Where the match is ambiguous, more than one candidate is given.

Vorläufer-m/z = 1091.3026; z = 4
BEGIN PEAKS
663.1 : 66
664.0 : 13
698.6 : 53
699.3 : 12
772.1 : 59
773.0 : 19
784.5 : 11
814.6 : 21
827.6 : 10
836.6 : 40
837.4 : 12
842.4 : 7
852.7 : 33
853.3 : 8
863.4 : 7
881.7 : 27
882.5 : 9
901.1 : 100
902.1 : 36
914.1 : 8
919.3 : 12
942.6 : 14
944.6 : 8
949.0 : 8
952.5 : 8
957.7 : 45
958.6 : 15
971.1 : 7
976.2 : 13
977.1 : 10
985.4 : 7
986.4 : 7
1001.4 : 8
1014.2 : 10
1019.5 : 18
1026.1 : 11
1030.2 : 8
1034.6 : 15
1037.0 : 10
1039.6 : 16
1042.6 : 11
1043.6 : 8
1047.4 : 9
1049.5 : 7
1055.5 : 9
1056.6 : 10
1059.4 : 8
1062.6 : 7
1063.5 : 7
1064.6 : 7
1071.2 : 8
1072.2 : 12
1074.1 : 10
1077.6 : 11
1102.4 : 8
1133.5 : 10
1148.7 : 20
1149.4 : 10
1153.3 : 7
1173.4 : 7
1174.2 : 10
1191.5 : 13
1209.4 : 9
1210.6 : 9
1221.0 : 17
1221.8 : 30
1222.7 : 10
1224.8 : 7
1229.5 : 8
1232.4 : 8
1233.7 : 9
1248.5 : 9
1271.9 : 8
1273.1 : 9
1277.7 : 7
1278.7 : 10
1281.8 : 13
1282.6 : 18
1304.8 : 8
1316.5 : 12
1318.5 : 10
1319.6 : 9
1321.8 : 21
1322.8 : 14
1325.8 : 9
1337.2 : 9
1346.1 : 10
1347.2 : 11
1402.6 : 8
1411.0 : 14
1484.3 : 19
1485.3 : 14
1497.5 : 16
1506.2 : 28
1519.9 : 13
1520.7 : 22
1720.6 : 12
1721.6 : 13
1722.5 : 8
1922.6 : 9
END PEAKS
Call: TDSLTGEDSLLDC[Carbamidomethyl]SLLSNPTTDLLEEFAPTAISAPVHK[TMTpro] (99%)
Molecular formula: C183[13C]7H306N44[15N]2O68S; Calculated monoisotopic mass: 4361.1797 Da; Share of listed intensity explained: 43%; Backbone bonds with an ion: 16 of 37; From protein: AP2-associated protein kinase 1 (AAK1, Q2M2I8); Location: 856-893; Organism: Homo sapiens
Ion assignments: y10^2 663.1, y11^2 698.6, y12^2 772.1, y4 784.5, y20^3 814.6, y13^2 836.6, y21^3 852.7, y22^3 881.7, y14^2 901.1, y23^3 919.3, y6 942.6, y15^2 957.7, y16^2 1014.2, b10 1019.5, y7 1055.5, y29^3 1153.3, b12-18 1229.5, y21^2 1278.7, b24^2 1281.8, y22^2 1321.8, b25^2 1346.1, b26^2 1411.0, b27^2 1484.3, b28^2 1519.9

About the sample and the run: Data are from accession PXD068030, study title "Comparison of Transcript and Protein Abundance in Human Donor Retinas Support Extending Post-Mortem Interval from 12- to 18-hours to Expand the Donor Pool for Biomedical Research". The sample analysed here came from Homo sapiens. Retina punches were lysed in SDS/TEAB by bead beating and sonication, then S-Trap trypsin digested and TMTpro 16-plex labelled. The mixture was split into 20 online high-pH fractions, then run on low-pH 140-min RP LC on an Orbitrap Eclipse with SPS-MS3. Conditions of this sample: material: retina (macular punch inferior to fovea); mixed in multiplex: post-mortem interval 12 h and 18 h, 7 donors; fraction: high pH fraction 24% acetonitrile. Proteins were proteolysed with trypsin. Run on Orbitrap Eclipse, fragmented with CID. The fragment scans are low resolution (about ±0.5 m/z).